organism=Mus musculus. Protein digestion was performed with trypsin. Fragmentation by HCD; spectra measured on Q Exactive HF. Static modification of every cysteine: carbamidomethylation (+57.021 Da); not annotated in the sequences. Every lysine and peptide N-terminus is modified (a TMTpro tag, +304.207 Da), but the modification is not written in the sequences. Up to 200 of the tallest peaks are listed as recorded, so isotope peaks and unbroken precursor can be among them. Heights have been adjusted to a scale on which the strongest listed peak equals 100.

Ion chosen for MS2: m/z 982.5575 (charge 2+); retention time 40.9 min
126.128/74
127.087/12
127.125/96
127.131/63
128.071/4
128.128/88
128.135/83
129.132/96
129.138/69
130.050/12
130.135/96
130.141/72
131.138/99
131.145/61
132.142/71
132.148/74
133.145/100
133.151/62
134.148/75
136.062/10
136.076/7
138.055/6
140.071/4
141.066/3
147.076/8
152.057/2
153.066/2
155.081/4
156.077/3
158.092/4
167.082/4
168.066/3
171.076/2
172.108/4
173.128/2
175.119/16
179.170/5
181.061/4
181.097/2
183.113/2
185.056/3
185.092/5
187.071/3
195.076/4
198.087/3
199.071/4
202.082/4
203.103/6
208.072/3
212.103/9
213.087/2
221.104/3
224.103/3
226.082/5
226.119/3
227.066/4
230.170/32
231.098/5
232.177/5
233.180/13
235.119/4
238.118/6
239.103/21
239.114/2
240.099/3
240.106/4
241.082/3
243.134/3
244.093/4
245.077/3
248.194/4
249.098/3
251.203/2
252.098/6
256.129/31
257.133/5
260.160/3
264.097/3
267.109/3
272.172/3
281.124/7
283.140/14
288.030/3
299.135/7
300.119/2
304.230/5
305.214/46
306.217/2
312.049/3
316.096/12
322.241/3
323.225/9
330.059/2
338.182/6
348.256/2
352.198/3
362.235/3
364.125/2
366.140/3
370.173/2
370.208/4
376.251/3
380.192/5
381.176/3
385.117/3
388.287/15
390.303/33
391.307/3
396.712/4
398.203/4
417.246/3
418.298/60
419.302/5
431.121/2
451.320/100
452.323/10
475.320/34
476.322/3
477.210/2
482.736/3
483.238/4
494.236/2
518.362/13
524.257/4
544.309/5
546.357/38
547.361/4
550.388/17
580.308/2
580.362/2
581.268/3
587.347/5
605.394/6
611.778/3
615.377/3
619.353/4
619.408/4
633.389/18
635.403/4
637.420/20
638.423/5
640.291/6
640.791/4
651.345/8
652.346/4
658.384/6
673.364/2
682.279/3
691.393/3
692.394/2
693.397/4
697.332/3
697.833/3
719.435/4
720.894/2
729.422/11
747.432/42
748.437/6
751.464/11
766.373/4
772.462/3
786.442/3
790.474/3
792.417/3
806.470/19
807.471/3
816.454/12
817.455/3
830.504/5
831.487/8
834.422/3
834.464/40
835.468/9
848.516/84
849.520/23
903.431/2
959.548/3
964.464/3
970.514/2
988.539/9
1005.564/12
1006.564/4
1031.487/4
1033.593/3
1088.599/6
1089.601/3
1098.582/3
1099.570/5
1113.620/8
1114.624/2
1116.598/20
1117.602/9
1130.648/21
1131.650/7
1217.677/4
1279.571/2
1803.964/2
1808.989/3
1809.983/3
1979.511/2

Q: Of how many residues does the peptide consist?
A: A total of 14 residues.

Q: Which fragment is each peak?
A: y1 +K at 451.320, y2 +V at 550.388, y3 +S at 637.420, y4 +N at 751.464, y5 +P at 848.516, y7 +GQ at 1033.593, y8 +P at 1130.648, y9 +S at 1217.677, b1 +L at 418.298, b2 +G at 475.320, b3 +A at 546.357, b4 +S at 633.389, b5 +N at 747.432, b6 +S at 834.464, b8 +PG at 988.539, b9 +Q at 1116.598, y3-H2O at 619.408, y5-H2O at 830.504, y5-NH3 at 831.487, y6-NH3 at 959.548, y8-NH3 at 1113.620, b4-H2O at 615.377, b5-H2O at 729.422, b6-H2O at 816.454, b9-H2O at 1098.582, b9-NH3 at 1099.570, a1 at 390.303, a3 at 518.362, a4 at 605.394, a5 at 719.435, a6 at 806.470, a9 at 1088.599, internal-PG-CO at 127.087, internal-PG at 155.081, internal-SP-H2O at 167.082, internal-SP at 185.092, internal-SN at 202.082, internal-PN at 212.103, internal-QP at 226.119, internal-NSP-H2O at 281.124, internal-PGQ at 283.140, internal-NSP at 299.135, internal-SPGQ at 370.173, internal-PGQP at 380.192, internal-PNSV at 398.203, internal-PGQPN at 494.236, internal-PGQPNS at 581.268, intact tag at 305.214, tag reporter at 126.128, tag reporter at 127.125, tag reporter at 127.131, tag reporter at 128.128, tag reporter at 128.135, tag reporter at 129.132, tag reporter at 129.138, tag reporter at 130.135, tag reporter at 130.141, tag reporter at 131.138, tag reporter at 131.145, tag reporter at 132.142, tag reporter at 132.148, tag reporter at 133.145, tag reporter at 133.151, tag reporter at 134.148, intact tag iso1 at 306.217, a1 iso1 at 391.307, b1 iso1 at 419.302, y1 iso1 at 452.323, b2 iso1 at 476.322, b3 iso1 at 547.361, y3 iso1 at 638.423, b5 iso1 at 748.437, a6 iso1 at 807.471, b6-H2O iso1 at 817.455, b6 iso1 at 835.468, y5 iso1 at 849.520, a9 iso1 at 1089.601, y8-NH3 iso1 at 1114.624, b9 iso1 at 1117.602, y8 iso1 at 1131.650

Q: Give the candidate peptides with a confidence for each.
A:
1. LGASNSPGQPNSVK: secure